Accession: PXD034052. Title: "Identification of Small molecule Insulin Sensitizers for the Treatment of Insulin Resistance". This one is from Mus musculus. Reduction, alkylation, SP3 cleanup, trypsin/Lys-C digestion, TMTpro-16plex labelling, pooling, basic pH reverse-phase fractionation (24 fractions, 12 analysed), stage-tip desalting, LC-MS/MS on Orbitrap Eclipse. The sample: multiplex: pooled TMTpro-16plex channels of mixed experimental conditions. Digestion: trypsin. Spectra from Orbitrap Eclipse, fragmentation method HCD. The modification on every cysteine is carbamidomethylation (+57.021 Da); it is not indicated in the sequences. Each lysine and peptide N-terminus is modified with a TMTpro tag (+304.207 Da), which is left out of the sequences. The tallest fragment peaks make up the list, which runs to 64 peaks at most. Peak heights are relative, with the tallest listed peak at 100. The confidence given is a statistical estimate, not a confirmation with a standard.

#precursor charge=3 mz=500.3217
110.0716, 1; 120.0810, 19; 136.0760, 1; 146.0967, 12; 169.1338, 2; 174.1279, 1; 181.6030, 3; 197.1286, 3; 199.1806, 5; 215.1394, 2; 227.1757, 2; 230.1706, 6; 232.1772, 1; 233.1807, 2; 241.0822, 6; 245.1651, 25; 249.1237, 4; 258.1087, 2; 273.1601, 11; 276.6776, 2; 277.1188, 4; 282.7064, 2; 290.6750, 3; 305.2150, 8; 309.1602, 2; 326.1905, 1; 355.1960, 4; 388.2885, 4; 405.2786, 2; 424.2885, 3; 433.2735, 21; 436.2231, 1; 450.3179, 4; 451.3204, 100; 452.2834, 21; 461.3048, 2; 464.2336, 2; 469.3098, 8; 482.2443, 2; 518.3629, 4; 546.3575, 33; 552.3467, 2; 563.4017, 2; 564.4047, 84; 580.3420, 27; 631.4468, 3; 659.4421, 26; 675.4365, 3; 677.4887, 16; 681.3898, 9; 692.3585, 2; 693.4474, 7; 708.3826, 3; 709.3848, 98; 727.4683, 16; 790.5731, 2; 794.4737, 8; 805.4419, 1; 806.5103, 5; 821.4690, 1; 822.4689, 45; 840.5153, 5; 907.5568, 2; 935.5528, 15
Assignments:
y1: 451.3204
y2: 564.4047
y2(2+): 282.7064
y3: 677.4887
y4: 790.5731
b1: 452.2834
b2: 580.3420
b3: 709.3848
b4: 822.4689
b5: 935.5528
b3-NH3: 692.3585
b4-NH3: 805.4419
a1: 424.2885
a2: 552.3467
a3: 681.3898
a4: 794.4737
a5: 907.5568
int(LL-CO): 199.1806
int(LL): 227.1757
int(QE): 258.1087
imm F: 120.0810
tag ion: 305.2150
Candidate peptides:
* FQELLLK (confidence 0.99)
PTMs: only the fixed ones
Calculated monoisotopic mass: 1497.9416 Da
Error: +1.1 ppm
Intensity explained: 65%
Backbone bonds with an ion: 6 of 6
Protein's organism: Mus musculus
Precursor neutral mass: 1497.943 Da
Order not fixed by the main ion series: none